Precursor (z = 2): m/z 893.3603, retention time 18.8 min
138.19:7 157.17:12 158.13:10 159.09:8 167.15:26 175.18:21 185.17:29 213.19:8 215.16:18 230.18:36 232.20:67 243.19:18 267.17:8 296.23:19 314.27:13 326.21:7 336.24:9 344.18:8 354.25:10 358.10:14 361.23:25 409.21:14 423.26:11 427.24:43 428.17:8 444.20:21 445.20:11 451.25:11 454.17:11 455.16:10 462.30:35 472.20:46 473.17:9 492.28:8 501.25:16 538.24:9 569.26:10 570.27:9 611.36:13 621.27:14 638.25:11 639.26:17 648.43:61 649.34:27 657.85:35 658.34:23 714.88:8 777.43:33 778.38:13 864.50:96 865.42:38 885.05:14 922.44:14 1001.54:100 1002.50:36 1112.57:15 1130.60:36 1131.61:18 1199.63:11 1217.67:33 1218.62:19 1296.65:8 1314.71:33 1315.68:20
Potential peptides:
* [-17.0265]-QMDNPSEHSEWTEGR: 99%
Mods: cyclisation to pyroglutamate on the N-terminus; Elemental formula: C73H104N22O29S; Calculated mass: 1784.7060 Da; Precursor error: +0.0 ppm; Share of listed intensity explained: 73%; Bonds covered: 13 of 14; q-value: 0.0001; Protein's organism: Apis mellifera; Residues whose order the peaks leave open: Q1-M2
Ion assignments: y1-H2O at 157.17, y1 at 175.18, a2 or y2-NH3 at 215.16, y2 at 232.20, b2 at 243.19, y3-NH3 at 344.18, b3 at 358.10, y3 at 361.23, a4 at 444.20, b4-H2O at 454.17, y4 at 462.30, b4 at 472.20, b4 iso1 at 473.17, y8-H2O++ at 492.28, y8++ at 501.25, b5 at 569.26, b6-H2O at 638.25, b6-NH3 at 639.26, y5 at 648.43, y5 iso1 at 649.34, y11++ at 657.85, y12++ at 714.88, y6 at 777.43, y6 iso1 at 778.38, y7 at 864.50, y7 iso1 at 865.42, b8 at 922.44, y8 at 1001.54, y8 iso1 at 1002.50, y9-H2O at 1112.57, y9 at 1130.60, y9 iso1 at 1131.61, y10-H2O at 1199.63, y10 at 1217.67, y10 iso1 at 1218.62, y11-H2O at 1296.65, y11 at 1314.71, y11 iso1 at 1315.68

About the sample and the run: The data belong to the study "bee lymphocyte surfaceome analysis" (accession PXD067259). The biological material was derived from Apis mellifera. Sample conditions: material: hemocytes; extract: cell-surface tryptic shaving peptides. Digest: trypsin. Instrument and fragmentation method: Orbitrap Exploris 240, HCD. MS2 resolution: low (0.5 m/z tolerance).